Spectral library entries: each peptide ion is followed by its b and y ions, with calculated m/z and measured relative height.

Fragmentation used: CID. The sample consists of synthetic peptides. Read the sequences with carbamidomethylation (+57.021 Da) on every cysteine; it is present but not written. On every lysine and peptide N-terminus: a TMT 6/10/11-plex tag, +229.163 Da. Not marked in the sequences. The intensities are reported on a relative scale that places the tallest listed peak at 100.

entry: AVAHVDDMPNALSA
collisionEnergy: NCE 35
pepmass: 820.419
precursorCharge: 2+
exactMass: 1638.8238
mz: [301.207, 400.276, 469.251, 471.313, 534.771, 572.304, 583.297, 585.266, 608.372, 640.319, 670.319, 675.837, 703.344, 707.440, 732.379, 775.895, 933.398, 937.494, 1032.467, 1068.535, 1169.526, 1240.563, 1279.630, 1350.667]
rel_int: [1, 2, 3, 2, 4, 11, 3, 2, 3, 24, 2, 100, 6, 7, 68, 33, 1, 9, 1, 30, 1, 1, 1, 1]
label: ["b1", "b2", "b7^2+", "b3", "b8^2+", "y6", "b9^2+", "y11^2+", "b4", "b10^2+", "y13^2+", "b11^2+", "y7", "b5", "b12^2+", "b13^2+", "y9", "b7", "y10", "b8", "y11", "y12", "b10", "b11"]

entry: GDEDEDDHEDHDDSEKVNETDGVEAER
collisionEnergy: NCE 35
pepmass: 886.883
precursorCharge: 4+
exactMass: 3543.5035
mz: [375.199, 402.219, 504.241, 531.261, 571.725, 636.247, 646.288, 660.331, 693.760, 720.340, 758.682, 762.290, 775.358, 776.324, 788.412, 801.696, 809.347, 819.803, 847.361, 852.934, 876.406, 877.317, 890.358, 896.450, 924.058, 953.963, 962.401, 967.081, 981.408, 985.354, 1005.448, 1011.477, 1014.430, 1048.438, 1057.445, 1080.006, 1081.124, 1119.491, 1124.138, 1137.520, 1142.443, 1202.041, 1218.560, 1270.538, 1271.486, 1385.584, 1386.513]
rel_int: [7, 7, 3, 4, 10, 14, 31, 59, 37, 11, 3, 6, 15, 14, 14, 6, 15, 14, 100, 5, 8, 7, 18, 28, 12, 32, 67, 19, 5, 5, 68, 27, 5, 8, 11, 55, 13, 15, 38, 38, 6, 9, 4, 2, 5, 2, 7]
label: ["y3", "b2", "y4", "b3", "b8^2+", "b9^2+", "b4", "y6", "b10^2+", "y17^3+", "y18^3+", "b11^2+", "y7", "b16^3+", "y12^2+", "y19^3+", "b17^3+", "b12^2+", "b18^3+", "y13^2+", "y8", "b13^2+", "b6", "y14^2+", "b20^3+", "y15^2+", "b21^3+", "y23^3+", "b22^3+", "b15^2+", "y9", "y16^2+", "b23^3+", "y25^3+", "b24^3+", "y17^2+", "b25^3+", "y10", "b26^3+", "y18^2+", "b8", "y19^2+", "y11", "b18^2+", "b9", "b20^2+", "b10"]

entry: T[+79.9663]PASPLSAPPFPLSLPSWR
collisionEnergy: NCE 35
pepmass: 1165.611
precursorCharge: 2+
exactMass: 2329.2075
mz: [411.184, 508.237, 545.283, 579.274, 648.859, 658.367, 666.306, 684.377, 727.893, 745.399, 763.359, 784.435, 832.962, 858.483, 876.443, 911.996, 955.536, 960.523, 963.475, 1034.512, 1102.604, 1131.565, 1199.657, 1228.618, 1296.710, 1367.747, 1375.686, 1454.779, 1567.863, 1585.823, 1664.916, 1672.855, 1751.948, 1785.939, 1822.985, 1920.038]
rel_int: [27, 1, 15, 9, 12, 3, 4, 3, 3, 10, 3, 1, 3, 8, 10, 26, 19, 8, 4, 23, 8, 5, 5, 2, 100, 14, 5, 16, 6, 3, 43, 1, 12, 3, 2, 58]
label: ["b1", "b2", "y4", "b3", "y11^2+", "y5", "b4", "y12^2+", "y13^2+", "y6", "b5", "y14^2+", "y15^2+", "y7", "b6", "y17^2+", "y8", "y18^2+", "b7", "b8", "y9", "b9", "y10", "b10", "y11", "y12", "b11", "y13", "y14", "b13", "y15", "b14", "y16", "b15", "y17", "y18"]

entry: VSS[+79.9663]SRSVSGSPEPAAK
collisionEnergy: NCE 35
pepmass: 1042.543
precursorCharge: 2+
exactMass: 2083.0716
mz: [329.239, 376.276, 416.271, 447.313, 518.350, 550.271, 578.782, 583.269, 586.330, 615.403, 622.298, 629.846, 670.301, 707.896, 735.345, 744.445, 751.412, 783.872, 819.390, 826.402, 834.911, 841.498, 854.909, 878.427, 913.434, 928.530, 985.552, 1012.503, 1072.584, 1156.556, 1171.652, 1243.588, 1258.684, 1414.785, 1469.683, 1501.817, 1637.773, 1668.816, 1708.810, 1755.848]
rel_int: [6, 37, 4, 17, 3, 3, 2, 2, 3, 100, 3, 3, 3, 7, 6, 6, 13, 3, 5, 11, 3, 59, 12, 15, 20, 36, 73, 50, 27, 7, 5, 8, 15, 2, 42, 25, 3, 3, 11, 4]
label: ["b1", "y1", "b2", "y2", "y3", "b8^2+", "b9^2+", "b3", "y10^2+", "y4", "b10^2+", "y11^2+", "b4", "y12^2+", "b12^2+", "y5", "y13^2+", "b13^2+", "b14^2+", "b5", "y14^2+", "y6", "b15^2+", "y15^2+", "b6", "y7", "y8", "b7", "y9", "b9", "y10", "b10", "y11", "y12", "b12", "y13", "b14", "y14", "b15", "y15"]